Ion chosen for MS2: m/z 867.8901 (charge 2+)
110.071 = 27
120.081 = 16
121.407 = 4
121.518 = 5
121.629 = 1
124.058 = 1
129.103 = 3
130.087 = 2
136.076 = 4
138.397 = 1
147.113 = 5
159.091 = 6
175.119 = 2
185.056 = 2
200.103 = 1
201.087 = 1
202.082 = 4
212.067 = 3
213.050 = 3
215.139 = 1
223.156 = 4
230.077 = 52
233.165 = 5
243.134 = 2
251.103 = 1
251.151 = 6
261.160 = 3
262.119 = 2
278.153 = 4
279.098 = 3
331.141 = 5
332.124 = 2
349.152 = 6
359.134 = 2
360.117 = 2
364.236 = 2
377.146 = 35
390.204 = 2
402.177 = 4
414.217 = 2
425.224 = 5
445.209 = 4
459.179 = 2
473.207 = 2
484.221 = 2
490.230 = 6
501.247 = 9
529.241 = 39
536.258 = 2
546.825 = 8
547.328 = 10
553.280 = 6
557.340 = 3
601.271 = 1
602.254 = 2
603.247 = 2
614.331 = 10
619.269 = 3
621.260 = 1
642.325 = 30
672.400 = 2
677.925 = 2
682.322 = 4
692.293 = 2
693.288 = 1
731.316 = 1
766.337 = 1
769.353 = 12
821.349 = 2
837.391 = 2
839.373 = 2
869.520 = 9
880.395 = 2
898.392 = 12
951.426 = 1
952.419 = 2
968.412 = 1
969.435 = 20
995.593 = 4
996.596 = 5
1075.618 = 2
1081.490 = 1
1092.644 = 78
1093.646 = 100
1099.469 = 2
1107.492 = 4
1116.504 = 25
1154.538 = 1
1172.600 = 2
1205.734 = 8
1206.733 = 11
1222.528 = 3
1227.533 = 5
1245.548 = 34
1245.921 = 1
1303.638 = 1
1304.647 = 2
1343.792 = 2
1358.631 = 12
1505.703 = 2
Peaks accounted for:
y1: 147.113
y2: 278.153
y3: 425.224
y4: 553.280
y5: 682.322
y6: 769.353
y7: 898.392
y8: 969.435
y9: 1116.504
y10: 1245.548
y11: 1358.631
y12: 1505.703
b2: 230.077
b3: 377.146
b4: 490.230
b5: 619.269
b6: 766.337
y1-H2O: 129.103
y1-NH3: 130.087
y4-NH3: 536.258
y7-H2O: 880.395
y8-H2O: 951.426
y9-NH3: 1099.469
y10-H2O: 1227.533
b2-H2O: 212.067
b2-NH3: 213.050
b3-H2O: 359.134
b3-NH3: 360.117
b4-NH3: 473.207
a2: 202.082
a3: 349.152
internal FIE: 390.204
Imm-F: 120.081
Candidate: DNFIEFAESEQFMK (99%)
PTMs: none; Molecular formula: C78H111N17O26S; Error: +2.9 ppm; Backbone bonds with an ion: 12 of 13; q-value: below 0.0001; Protein match: Kelch-like protein 31 (Klhl31, Q8BWA5); Residues: 197-210; Measured neutral mass: 1733.766 Da; Order not fixed by the main ion series: D1-N2
Probably mixed in: DYLHLPPEIVPATLR (2+), giving y1 175.119, b2 279.098, b4 529.241, y5 557.340, b5 642.325, y9 995.593, y10 1092.644

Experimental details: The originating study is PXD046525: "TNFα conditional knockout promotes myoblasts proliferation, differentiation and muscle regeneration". Biological source: Mus musculus. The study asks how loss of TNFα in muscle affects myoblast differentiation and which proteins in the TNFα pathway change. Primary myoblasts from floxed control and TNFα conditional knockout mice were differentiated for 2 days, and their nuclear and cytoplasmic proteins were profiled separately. The sample: material: primary myoblasts; genotype: floxed control (Tnf flox); time: 2 days differentiation; extract: nuclear protein fraction. enzyme=trypsin. Instrument: Orbitrap Exploris 480 (fragmentation by HCD).